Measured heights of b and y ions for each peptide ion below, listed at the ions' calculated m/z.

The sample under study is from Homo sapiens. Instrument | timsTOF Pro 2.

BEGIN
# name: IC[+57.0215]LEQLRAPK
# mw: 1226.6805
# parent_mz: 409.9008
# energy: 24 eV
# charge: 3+
Product m/z,Relative,Annotation
274.122,54,b2
315.203,85,y3
356.727,67,y6^2+
471.304,83,y4
492.768,46,b8^2+
516.249,33,b4
557.805,59,y9^2+
584.388,26,y5
712.446,100,y6
841.489,34,y7
END

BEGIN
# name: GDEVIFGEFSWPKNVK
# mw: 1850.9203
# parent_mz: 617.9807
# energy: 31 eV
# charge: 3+
Product m/z,Relative,Annotation
302.098,26,b3
360.224,19,y3
401.167,12,b4
567.801,49,y9^2+
585.372,30,y5
596.311,30,y10^2+
661.319,26,b6
669.846,100,y11^2+
726.388,39,y12^2+
771.451,37,y6
775.922,18,y13^2+
840.443,48,y14^2+
858.483,7,y7
1005.552,15,y8
1134.594,19,y9
1191.616,18,y10
END

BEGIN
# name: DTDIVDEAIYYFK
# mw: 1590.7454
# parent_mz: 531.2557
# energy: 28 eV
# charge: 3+
Product m/z,Relative,Annotation
332.109,63,b3
445.193,100,b4
457.245,88,y3
544.261,78,b5
620.308,69,y4
659.288,53,b6
733.392,67,y5
788.331,45,b7
804.429,66,y6
859.368,44,b8
933.472,60,y7
1048.499,56,y8
1147.567,47,y9
END

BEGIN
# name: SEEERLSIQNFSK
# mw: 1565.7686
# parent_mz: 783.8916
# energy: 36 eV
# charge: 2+
Product m/z,Relative,Annotation
381.213,45,y3
623.315,41,y5
631.268,100,b5
744.352,54,b6
823.431,18,y7
831.384,36,b7
936.515,30,y8
944.468,50,b8
1072.527,6,b9
1186.570,31,b10
1420.670,36,b12
END